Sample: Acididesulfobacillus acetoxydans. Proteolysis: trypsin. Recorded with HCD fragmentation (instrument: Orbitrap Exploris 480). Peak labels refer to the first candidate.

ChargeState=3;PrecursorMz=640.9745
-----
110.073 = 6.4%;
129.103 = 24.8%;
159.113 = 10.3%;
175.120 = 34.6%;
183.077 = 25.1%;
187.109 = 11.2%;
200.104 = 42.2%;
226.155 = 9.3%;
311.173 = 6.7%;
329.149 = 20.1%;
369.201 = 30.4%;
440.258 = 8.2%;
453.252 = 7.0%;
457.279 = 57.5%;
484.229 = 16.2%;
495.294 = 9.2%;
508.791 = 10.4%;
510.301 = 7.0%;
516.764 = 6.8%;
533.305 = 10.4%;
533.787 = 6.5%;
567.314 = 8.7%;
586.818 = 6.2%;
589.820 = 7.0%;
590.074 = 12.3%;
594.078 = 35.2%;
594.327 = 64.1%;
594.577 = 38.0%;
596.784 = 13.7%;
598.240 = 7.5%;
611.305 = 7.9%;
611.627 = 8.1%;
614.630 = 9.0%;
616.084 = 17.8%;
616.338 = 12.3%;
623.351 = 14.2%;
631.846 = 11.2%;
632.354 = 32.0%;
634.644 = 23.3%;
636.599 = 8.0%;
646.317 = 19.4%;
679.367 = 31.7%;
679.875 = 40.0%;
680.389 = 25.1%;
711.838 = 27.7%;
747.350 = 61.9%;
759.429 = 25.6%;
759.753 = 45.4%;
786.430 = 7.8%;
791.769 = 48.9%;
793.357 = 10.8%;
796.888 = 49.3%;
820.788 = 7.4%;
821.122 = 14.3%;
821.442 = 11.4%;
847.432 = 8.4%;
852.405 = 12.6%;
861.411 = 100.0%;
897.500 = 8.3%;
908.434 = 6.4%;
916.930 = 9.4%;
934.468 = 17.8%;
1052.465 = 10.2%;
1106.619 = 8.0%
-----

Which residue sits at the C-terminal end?
R = arginine.

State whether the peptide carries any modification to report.
No, none to report.

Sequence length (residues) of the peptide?
Residue count: 17.

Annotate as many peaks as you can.
110.073 [imm H], 175.120 [y1], 183.077 [b2-NH3], 200.104 [b2], 329.149 [b3], 369.201 [y3], 484.229 [y4], 596.784 [y10 2+], 646.317 [y11 2+], 711.838 [y12 2+], 747.350 [y13 2+], 793.357 [y7], 796.888 [y14 2+], 852.405 [y15-H2O 2+], 861.411 [y15 2+], 916.930 [y16-NH3 2+]

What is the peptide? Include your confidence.
AQEVAMVNERPPDDGHR 0.99

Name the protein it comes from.
Cysteine-rich secretory protein family (DEACI_1628, A0A8S0Y2M1), residues 177 to 193.

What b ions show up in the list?
b2 and b3.

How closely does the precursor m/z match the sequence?
Taking 640.9709 as the calculated m/z, the error equals +5.6 ppm.

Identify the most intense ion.
For m/z 861.411, the assignment is y15 2+: the last 15 residues (EVAMVNERPPDDGHR), charge 2+.